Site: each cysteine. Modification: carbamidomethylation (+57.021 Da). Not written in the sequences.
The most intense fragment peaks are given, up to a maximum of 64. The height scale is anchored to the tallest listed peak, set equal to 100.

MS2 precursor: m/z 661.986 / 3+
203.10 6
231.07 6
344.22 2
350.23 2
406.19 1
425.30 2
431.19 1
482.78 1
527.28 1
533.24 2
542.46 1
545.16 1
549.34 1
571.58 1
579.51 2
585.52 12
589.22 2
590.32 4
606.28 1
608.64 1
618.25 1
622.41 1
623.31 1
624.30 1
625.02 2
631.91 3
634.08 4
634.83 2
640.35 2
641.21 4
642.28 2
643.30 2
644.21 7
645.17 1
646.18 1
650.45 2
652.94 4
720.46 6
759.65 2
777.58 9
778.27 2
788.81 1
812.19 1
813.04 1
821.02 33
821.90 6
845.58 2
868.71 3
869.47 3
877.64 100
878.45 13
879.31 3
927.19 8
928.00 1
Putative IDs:
1) MVISNIFNTDYHM[+15.9949]NLR (high)
Molecular formula: C86H134N24O26S2; Bond coverage: 7 of 15; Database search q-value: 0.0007
Peak labels:
203.10 a2
231.07 b2
344.22 b3
425.30 y6++
585.52 y14+++
590.32 y9++
720.46 y11++
777.58 y12++
821.02 y13++
877.64 y14++
927.19 y15++

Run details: The sample: run type: standard; material: synthetic tryptic peptide pool. MS instrument: Orbitrap Fusion ETD | fragmentation: CID. Fragment m/z values are accurate only to about 0.5. Material: synthetic peptides.